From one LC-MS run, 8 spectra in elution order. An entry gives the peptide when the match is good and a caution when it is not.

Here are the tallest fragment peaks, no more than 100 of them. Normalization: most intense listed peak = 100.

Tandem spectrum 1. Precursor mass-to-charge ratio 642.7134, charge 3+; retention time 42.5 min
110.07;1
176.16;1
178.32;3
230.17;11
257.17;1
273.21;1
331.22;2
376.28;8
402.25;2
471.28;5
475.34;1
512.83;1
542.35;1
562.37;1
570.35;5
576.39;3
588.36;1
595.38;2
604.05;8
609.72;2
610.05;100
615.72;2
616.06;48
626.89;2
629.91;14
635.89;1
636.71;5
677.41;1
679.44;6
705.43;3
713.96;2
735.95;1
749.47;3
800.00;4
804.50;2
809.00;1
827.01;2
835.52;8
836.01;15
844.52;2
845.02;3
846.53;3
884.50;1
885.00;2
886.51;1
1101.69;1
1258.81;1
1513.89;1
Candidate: [TMT6plex]-TAS[Phospho]VPK[TMT6plex]VETVK[TMT6plex]
Certainty: confident
Competing matches: none found
PTMs: a TMT 6/10/11-plex tag on the N-terminus, phosphorylation on S3, a TMT 6/10/11-plex tag on K6 and a TMT 6/10/11-plex tag on K11 | Monoisotopic mass: 1925.1207 Da | Intensity explained: 60% | Protein match: Eukaryotic translation initiation factor 5 (Eif5, P59325) | Residues: 406-416
Fragment annotation: whole tag 230.17; b(1) 331.22; y(1) 376.28; b(2) 402.25; b(3)-H3PO4 471.28; y(2) 475.34; b(6)-H3PO4++ 512.83; b(7)-H3PO4++ 562.37; b(4)-H3PO4 570.35; y(3) 576.39; precursor-H3PO4+++ 610.05; b(8)-H3PO4++ 626.89; y(7)++ 629.91; precursor-H2O+++ 636.71; b(9)-H3PO4++ 677.41; y(8)++ 679.44; y(4) 705.43; y(9)-H3PO4++ 713.96; y(10)-H3PO4++ 749.47; y(5) 804.50; y(7) 1258.81

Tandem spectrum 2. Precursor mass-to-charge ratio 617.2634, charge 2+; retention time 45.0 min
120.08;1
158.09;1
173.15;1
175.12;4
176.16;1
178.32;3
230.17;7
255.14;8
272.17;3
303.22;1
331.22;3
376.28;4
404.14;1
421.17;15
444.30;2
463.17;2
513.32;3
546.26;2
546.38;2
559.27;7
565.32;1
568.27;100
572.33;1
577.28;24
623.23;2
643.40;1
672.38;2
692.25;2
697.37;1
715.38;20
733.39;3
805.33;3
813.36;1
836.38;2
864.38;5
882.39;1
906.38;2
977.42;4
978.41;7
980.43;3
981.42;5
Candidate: [TMT6plex]-TLS[Phospho]SDC[Methylthio]PR
Certainty: confident
Competing matches: none found
PTMs: a TMT 6/10/11-plex tag on the N-terminus, phosphorylation on S3 and methylthio (MMTS) blocking on C6 | Monoisotopic mass: 1232.5134 Da | Intensity explained: 69% | Protein match: Diphosphoinositol pentakisphosphate kinase 1 (Ppip5k1, F6RMX0) | Residues: 118-125
Fragment annotation: y(1)-NH3 158.09; y(1) 175.12; whole tag 230.17; y(2)-NH3 255.14; y(2) 272.17; a(1) 303.22; b(1) 331.22; y(3)-NH3 404.14; y(3) 421.17; b(2) 444.30; b(3)-H3PO4 513.32; precursor-H3PO4++ 568.27; y(5) 623.23; y(6)-H3PO4 692.25; b(5)-H3PO4 715.38; y(7)-H3PO4 805.33; b(5) 813.36; b(6)-H3PO4 864.38

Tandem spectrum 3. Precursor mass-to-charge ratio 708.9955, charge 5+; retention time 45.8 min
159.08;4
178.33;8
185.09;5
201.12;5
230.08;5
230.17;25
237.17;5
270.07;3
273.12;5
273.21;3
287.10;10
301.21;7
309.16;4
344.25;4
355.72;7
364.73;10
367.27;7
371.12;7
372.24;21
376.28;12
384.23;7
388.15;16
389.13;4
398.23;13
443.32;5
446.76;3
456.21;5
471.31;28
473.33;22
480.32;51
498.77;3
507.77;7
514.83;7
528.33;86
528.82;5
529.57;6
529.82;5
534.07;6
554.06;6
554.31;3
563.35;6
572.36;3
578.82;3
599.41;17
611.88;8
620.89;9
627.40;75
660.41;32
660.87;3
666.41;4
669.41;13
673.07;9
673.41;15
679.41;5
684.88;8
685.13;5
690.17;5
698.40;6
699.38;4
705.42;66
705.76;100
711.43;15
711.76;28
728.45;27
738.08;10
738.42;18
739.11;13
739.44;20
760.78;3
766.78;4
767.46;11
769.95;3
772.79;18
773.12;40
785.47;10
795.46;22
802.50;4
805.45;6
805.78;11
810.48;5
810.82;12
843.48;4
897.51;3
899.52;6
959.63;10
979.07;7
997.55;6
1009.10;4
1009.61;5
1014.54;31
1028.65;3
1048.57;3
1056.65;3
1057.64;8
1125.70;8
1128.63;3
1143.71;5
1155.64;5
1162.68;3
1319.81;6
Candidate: [TMT6plex]-AAVGVTGNDITTPPNK[TMT6plex]EPPPS[Phospho]PEK[TMT6plex]K[TMT6plex]
Certainty: confident
Competing matches: none found
PTMs: a TMT 6/10/11-plex tag on the N-terminus, a TMT 6/10/11-plex tag on K16, phosphorylation on S21, a TMT 6/10/11-plex tag on K24 and a TMT 6/10/11-plex tag on K25 | Monoisotopic mass: 3539.9412 Da | Intensity explained: 51% | Protein match: Microtubule-associated protein 4 (Map4, P27546) | Residues: 647-671
Fragment annotation: whole tag 230.17; internal TGN 273.12; a(1) 273.21; internal GND 287.10; b(1) 301.21; internal PPN 309.16; a(2) 344.25; y(2)++ 367.27; b(2) 372.24; y(1) 376.28; internal TGND 388.15; a(3) 443.32; b(3) 471.31; y(4)++ 480.32; y(5)-H3PO4++ 514.83; b(4) 528.33; y(6)-H3PO4++ 563.35; a(5) 599.41; y(7)-H3PO4++ 611.88; b(5) 627.40; y(8)-H3PO4++ 660.41; y(7)++ 660.87; internal PPNK[TMT6plex] 666.41; internal PNK[TMT6plex]E 698.40; b(6) 728.45; y(13)+++ 738.08; y(13)+++ 13C 738.42; b(7)-H2O 767.46; b(7) 785.47; internal PPNK[TMT6plex]E 795.46; y(15)+++ 805.45; y(15)+++ 13C 805.78; b(8) 899.52; y(4) 959.63; y(12)-H3PO4++ 1009.10; y(12)-H3PO4++ 13C 1009.61; b(9) 1014.54; y(5)-H3PO4 1028.65; y(13)-H3PO4++ 1057.64; y(6)-H3PO4 1125.70; y(8)-H3PO4 1319.81

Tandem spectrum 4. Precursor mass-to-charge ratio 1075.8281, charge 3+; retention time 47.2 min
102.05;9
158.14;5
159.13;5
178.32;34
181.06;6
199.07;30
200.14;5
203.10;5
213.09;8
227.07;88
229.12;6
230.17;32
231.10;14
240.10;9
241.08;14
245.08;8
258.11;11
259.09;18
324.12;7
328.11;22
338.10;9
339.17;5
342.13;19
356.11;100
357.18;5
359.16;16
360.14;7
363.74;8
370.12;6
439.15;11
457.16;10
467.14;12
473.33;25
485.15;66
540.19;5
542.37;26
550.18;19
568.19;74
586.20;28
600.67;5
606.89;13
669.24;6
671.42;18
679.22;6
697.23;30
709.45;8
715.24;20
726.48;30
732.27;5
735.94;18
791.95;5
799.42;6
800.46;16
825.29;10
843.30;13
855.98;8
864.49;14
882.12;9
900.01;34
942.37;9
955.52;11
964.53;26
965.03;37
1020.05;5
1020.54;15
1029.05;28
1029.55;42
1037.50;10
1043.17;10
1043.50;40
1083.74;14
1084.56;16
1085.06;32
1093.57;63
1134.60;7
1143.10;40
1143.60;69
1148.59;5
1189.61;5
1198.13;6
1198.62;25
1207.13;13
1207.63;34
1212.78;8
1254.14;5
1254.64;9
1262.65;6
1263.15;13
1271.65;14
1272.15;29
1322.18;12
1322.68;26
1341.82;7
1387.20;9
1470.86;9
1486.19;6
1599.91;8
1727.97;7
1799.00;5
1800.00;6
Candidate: [Acetyl]-S[Phospho]DEETEQVEEEAQEEEEK[TMT6plex]PRPK[TMT6plex]
Certainty: confident
Competing matches: none found
PTMs: acetylation on the N-terminus, phosphorylation on S1, a TMT 6/10/11-plex tag on K18 and a TMT 6/10/11-plex tag on K22 | Monoisotopic mass: 3224.4652 Da | Intensity explained: 76% | Protein match: Isoform B4e17 of Troponin T, fast skeletal muscle (Tnnt3, Q9QZ47-12) | Residues: 2-23
Fragment annotation: Imm-E 102.05; internal ET-CO 203.10; internal ET-H2O 213.09; b(2)-H3PO4 227.07; internal VE 229.12; whole tag 230.17; internal ET 231.10; internal EQ-H2O 240.10; internal EE-H2O 241.08; internal DE 245.08; internal EQ 258.11; internal EE 259.09; internal EQV-H2O 339.17; internal EET-H2O 342.13; b(3)-H3PO4 356.11; internal EQV 357.18; internal TEQ 359.16; internal EET 360.14; y(4)++ 363.74; y(2) 473.33; b(4)-H3PO4 485.15; y(5)++ 542.37; b(5)-H3PO4 586.20; y(6)++ 606.89; y(7)++ 671.42; y(4)-NH3 709.45; b(6)-H3PO4 715.24; y(4) 726.48; y(8)++ 735.94; y(9)-NH3++ 791.95; y(9)++ 800.46; b(7)-H3PO4 843.30; y(10)-NH3++ 855.98; y(10)++ 864.49; y(11)++ 900.01; b(8)-H3PO4 942.37; y(12)-H2O++ 955.52; y(12)++ 964.53; y(12)++ 13C 965.03; y(13)-H2O++ 1020.05; y(13)-NH3++ 1020.54; y(13)++ 1029.05; y(13)++ 13C 1029.55; precursor-H3PO4+++ 1043.17; y(5) 1083.74; y(14)-H2O++ 1084.56; y(14)-NH3++ 1085.06; y(14)++ 1093.57; y(15)-NH3++ 1134.60; y(15)++ 1143.10; y(15)++ 13C 1143.60; y(16)-H2O++ 1198.13; y(16)-NH3++ 1198.62; y(16)++ 1207.13; y(16)++ 13C 1207.63; y(6) 1212.78; y(17)-H2O++ 1262.65; y(17)-NH3++ 1263.15; y(17)++ 1271.65; y(17)++ 13C 1272.15; y(18)++ 1322.18; y(18)++ 13C 1322.68; y(7) 1341.82; y(8) 1470.86; y(9) 1599.91; y(10) 1727.97; y(11) 1799.00; y(11) 13C 1800.00

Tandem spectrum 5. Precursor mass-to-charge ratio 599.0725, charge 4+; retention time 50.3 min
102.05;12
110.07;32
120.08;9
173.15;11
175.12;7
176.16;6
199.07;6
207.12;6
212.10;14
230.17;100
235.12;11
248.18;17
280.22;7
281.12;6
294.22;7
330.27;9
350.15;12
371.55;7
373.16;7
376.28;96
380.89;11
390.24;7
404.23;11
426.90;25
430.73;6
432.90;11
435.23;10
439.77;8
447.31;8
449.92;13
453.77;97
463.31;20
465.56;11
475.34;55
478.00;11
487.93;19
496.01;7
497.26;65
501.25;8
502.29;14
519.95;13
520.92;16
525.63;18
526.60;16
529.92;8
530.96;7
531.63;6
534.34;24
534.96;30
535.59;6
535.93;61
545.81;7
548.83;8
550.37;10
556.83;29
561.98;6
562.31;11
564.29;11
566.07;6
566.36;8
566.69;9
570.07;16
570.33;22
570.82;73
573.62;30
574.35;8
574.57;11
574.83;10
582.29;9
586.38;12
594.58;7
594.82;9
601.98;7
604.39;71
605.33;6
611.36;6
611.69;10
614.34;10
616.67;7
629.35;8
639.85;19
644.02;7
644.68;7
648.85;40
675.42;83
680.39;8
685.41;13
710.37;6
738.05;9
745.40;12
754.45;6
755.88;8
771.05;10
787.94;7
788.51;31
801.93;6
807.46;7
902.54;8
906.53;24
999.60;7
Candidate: [TMT6plex]-K[TMT6plex]C[Methylthio]AVPHSS[Phospho]PNLAEVK[TMT6plex]
Certainty: probable
Competing matches: [TMT6plex]-K[TMT6plex]C[Methylthio]AVPHS[Phospho]SPNLAEVK[TMT6plex] - unlikely
The doubt is over which residue is modified.
PTMs: a TMT 6/10/11-plex tag on the N-terminus, a TMT 6/10/11-plex tag on K1, methylthio (MMTS) blocking on C2, phosphorylation on S8 and a TMT 6/10/11-plex tag on K15 | Monoisotopic mass: 2392.2617 Da | Intensity explained: 56% | Protein match: Protein deacetylase HDAC6 (Hdac6, Q9Z2V5) | Residues: 36-50
Fragment annotation under the best match: Imm-E 102.05; Imm-H 110.07; internal PH-CO 207.12; internal PN 212.10; whole tag 230.17; internal PH 235.12; b(1)++ 294.22; y(1) 376.28; b(6)+++ 380.89; b(3)++ 404.23; b(4)++ 453.77; b(8)+++ 465.56; y(2) 475.34; b(5)++ 502.29; b(10)+++ 535.93; b(6)-NH3++ 562.31; b(6)++ 570.82; b(11)+++ 573.62; precursor-H3PO4++++ 574.57; precursor-H3PO4++++ 13C 574.83; y(3)-H2O 586.38; precursor-NH3++++ 594.82; y(3) 604.39; b(7)-H2O++ 605.33; b(7)++ 614.34; b(8)-H3PO4++ 648.85; y(4) 675.42; y(5) 788.51; b(3) 807.46; y(6) 902.54; b(4) 906.53; y(7) 999.60

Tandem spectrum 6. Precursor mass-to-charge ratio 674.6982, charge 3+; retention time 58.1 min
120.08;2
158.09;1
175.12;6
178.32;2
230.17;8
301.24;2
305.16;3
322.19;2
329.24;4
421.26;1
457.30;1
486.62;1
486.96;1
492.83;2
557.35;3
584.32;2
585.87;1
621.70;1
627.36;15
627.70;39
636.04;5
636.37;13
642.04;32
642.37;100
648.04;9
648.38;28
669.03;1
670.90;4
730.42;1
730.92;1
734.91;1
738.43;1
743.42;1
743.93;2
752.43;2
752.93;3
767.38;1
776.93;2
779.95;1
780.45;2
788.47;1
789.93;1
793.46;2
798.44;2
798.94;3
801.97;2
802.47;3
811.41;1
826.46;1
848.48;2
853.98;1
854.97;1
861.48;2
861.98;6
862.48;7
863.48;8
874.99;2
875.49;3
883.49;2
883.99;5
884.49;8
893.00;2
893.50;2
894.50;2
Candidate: [TMT6plex]-VQGLK[TMT6plex]EGTS[Phospho]YVFR
Certainty: likely
Competing matches: [TMT6plex]-VQGLK[TMT6plex]EGT[Phospho]SYVFR - unlikely
The doubt is over which residue is modified.
Protein match: Myomesin-1 (Myom1, Q62234) | Residues: 1084-1096
Fragment annotation under the best match: Imm-F 120.08; y(1)-NH3 158.09; y(1) 175.12; whole tag 230.17; a(1) 301.24; y(2)-NH3 305.16; y(2) 322.19; b(1) 329.24; y(3) 421.26; b(2) 457.30; b(5)++ 492.83; b(6)++ 557.35; y(4) 584.32; b(7)++ 585.87; precursor-H3PO4+++ 642.04; b(9)-H3PO4++ 670.90; b(10)-H3PO4++ 752.43; b(10)-H3PO4++ 13C 752.93; y(12)-H3PO4++ 798.44; y(12)-H3PO4++ 13C 798.94; b(11)-H3PO4++ 801.97; b(11)-H3PO4++ 13C 802.47; y(7)-H3PO4 811.41

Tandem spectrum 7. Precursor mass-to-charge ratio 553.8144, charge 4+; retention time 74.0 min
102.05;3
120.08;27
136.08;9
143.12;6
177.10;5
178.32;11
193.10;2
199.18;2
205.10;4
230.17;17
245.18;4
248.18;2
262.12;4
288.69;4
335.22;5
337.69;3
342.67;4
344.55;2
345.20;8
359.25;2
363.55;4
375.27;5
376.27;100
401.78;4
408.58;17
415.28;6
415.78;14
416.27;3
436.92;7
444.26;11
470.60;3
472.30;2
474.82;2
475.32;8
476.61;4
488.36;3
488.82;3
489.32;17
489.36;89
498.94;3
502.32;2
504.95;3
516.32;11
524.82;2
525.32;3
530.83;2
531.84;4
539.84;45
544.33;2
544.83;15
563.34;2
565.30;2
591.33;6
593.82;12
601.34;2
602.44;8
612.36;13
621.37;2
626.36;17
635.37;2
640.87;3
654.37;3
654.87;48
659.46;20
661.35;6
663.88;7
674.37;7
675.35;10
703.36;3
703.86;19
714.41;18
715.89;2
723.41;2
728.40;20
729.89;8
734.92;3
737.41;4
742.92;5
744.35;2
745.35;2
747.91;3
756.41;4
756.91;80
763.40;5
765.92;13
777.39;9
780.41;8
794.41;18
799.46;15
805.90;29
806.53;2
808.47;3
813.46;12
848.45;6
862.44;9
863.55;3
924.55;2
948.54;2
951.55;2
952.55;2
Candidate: [TMT6plex]-DVFT[Phospho]K[TMT6plex]GYGFGLIK[TMT6plex]
Certainty: confident
Competing matches: none found
PTMs: a TMT 6/10/11-plex tag on the N-terminus, phosphorylation on T4, a TMT 6/10/11-plex tag on K5 and a TMT 6/10/11-plex tag on K13 | Monoisotopic mass: 2211.2313 Da | Intensity explained: 62% | Protein match: Non-selective voltage-gated ion channel VDAC1 (Vdac1, Q60932) | Residues: 29-41
Fragment annotation: Imm-F 120.08; Imm-Y 136.08; internal GF-CO 177.10; internal GF 205.10; whole tag 230.17; y(2)++ 245.18; internal GFG 262.12; b(1) 345.20; y(1)-NH3 359.25; y(1) 376.27; a(2) 416.27; b(2) 444.26; y(2) 489.36; b(5)-H3PO4++ 516.32; b(6)-H3PO4++ 544.83; a(3) 563.34; b(5)++ 565.30; b(3) 591.33; b(6)++ 593.82; y(3) 602.44; b(7)-H3PO4++ 626.36; internal K[TMT6plex]GYG 635.37; b(8)-H3PO4++ 654.87; y(4) 659.46; b(4)-H3PO4 674.37; b(7)++ 675.35; b(8)++ 703.86; b(9)-H3PO4++ 728.40; b(10)-H3PO4++ 756.91; b(9)++ 777.39; b(10)++ 805.90; y(5) 806.53; b(11)-H3PO4++ 813.46; b(11)++ 862.44; y(6) 863.55

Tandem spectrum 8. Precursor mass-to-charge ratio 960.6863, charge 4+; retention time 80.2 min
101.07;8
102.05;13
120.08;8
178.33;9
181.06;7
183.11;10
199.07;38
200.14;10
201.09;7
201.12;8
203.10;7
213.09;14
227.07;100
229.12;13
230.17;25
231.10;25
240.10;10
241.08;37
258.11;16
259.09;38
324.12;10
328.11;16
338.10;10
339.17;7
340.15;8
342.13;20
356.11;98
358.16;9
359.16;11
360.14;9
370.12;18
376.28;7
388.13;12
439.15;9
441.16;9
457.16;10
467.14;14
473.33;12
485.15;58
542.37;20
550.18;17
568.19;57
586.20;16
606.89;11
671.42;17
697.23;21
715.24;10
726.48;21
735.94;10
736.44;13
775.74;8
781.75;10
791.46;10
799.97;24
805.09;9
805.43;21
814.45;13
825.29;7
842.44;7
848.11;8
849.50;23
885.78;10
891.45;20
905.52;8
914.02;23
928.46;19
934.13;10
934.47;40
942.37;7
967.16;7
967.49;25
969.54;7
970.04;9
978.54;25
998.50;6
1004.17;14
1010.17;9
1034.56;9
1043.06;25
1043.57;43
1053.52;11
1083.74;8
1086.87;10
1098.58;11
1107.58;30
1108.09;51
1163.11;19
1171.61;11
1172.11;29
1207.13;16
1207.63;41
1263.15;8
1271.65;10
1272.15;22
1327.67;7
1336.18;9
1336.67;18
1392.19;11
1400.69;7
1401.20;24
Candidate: [Acetyl]-S[Phospho]DEETEQVEEEAQEEEEVQEEEK[TMT6plex]PRPK[TMT6plex]
Certainty: confident
Competing matches: none found
PTMs: acetylation on the N-terminus, phosphorylation on S1, a TMT 6/10/11-plex tag on K23 and a TMT 6/10/11-plex tag on K27 | Monoisotopic mass: 3838.7199 Da | Intensity explained: 72% | Protein match: Troponin T, fast skeletal muscle (Tnnt3, A2A6J0) | Residues: 2-28
Fragment annotation: Imm-Q 101.07; Imm-E 102.05; internal EA 201.09; internal VE-CO 201.12; internal ET-CO 203.10; internal ET-H2O 213.09; b(2)-H3PO4 227.07; internal VE 229.12; whole tag 230.17; internal ET 231.10; internal EQ-H2O 240.10; internal EE-H2O 241.08; internal EQ 258.11; internal EE 259.09; internal VEE-H2O 340.15; internal EET-H2O 342.13; b(3)-H3PO4 356.11; internal VEE 358.16; internal TEQ 359.16; internal EET 360.14; internal EEE-H2O 370.12; y(1) 376.28; internal EEE 388.13; y(2) 473.33; b(4)-H3PO4 485.15; y(5)++ 542.37; b(5)-H3PO4 586.20; y(6)++ 606.89; y(7)++ 671.42; b(6)-H3PO4 715.24; y(4) 726.48; y(8)++ 735.94; y(8)++ 13C 736.44; y(9)-NH3++ 791.46; y(9)++ 799.97; y(16)+++ 805.09; y(16)+++ 13C 805.43; y(17)+++ 848.11; y(10)++ 849.50; y(11)-NH3++ 905.52; y(11)++ 914.02; y(19)+++ 934.13; b(8)-H3PO4 942.37; y(20)+++ 967.16; y(12)-H2O++ 969.54; y(12)-NH3++ 970.04; y(12)++ 978.54; y(13)-NH3++ 1034.56; y(13)++ 1043.06; y(13)++ 13C 1043.57; y(5) 1083.74; y(14)-H2O++ 1098.58; y(14)++ 1107.58; y(14)++ 13C 1108.09; y(15)-NH3++ 1163.11; y(15)++ 1171.61; y(15)++ 13C 1172.11; y(16)++ 1207.13; y(16)++ 13C 1207.63; y(17)-NH3++ 1263.15; y(17)++ 1271.65; y(17)++ 13C 1272.15; y(18)-NH3++ 1327.67; y(18)++ 1336.18; y(18)++ 13C 1336.67; y(19)-NH3++ 1392.19; y(19)++ 1400.69

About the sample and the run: Organism of origin: Mus musculus. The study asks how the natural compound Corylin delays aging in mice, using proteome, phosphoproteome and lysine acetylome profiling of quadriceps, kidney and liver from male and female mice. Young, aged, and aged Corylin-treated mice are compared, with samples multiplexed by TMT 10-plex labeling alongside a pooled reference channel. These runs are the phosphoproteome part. Recorded for this sample: strain: C57BL/6J; material: quadriceps muscle; extract: TiO2 phosphopeptide enrichment (acetyl-lysine flow-through); sex: female; mixed groups: young, aged, aged + Corylin, pooled reference. The digesting enzyme was trypsin. The spectra were recorded on Orbitrap Fusion Lumos.